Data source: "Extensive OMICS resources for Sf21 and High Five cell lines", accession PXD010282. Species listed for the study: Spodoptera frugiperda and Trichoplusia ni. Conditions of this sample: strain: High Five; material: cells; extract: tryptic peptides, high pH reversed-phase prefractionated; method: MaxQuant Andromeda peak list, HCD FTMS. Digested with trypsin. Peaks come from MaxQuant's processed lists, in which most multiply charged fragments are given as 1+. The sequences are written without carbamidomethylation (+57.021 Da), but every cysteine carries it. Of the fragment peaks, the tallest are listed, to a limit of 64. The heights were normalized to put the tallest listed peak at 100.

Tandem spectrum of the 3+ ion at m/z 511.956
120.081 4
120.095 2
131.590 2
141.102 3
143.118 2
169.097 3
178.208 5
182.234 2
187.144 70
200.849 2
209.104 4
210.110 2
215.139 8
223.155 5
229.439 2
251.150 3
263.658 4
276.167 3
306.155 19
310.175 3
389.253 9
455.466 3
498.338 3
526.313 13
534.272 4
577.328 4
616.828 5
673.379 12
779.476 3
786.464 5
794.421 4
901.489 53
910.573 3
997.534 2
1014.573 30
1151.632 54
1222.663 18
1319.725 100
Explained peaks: 276.167 is y2, 389.253 is y3, 526.313 is y4, 263.658 is y4++, 673.379 is y5, 786.464 is y6, 901.489 is y7, 1014.573 is y8, 1151.632 is y9, 1222.663 is y10, 1319.725 is y11, 215.139 is b2, 187.144 is a2, 141.102 is int(PA-CO), 169.097 is int(PA), 209.104 is int(AH), 223.155 is int(HI-CO), 251.150 is int(HI), 306.155 is int(PAH), 534.272 is int(PAHID), 120.081 is imm(F)
Peptide matches:
1. TIPAHIDIFHLTR | 0.99
Modifications: none; Theoretical neutral mass: 1532.8463 Da; Backbone bonds with an ion: 10 of 12; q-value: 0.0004; Precursor neutral mass: 1532.846 Da; Peptide ends: one end was not made by the enzyme; Order not fixed by the main ion series: T1-I2, T12-R13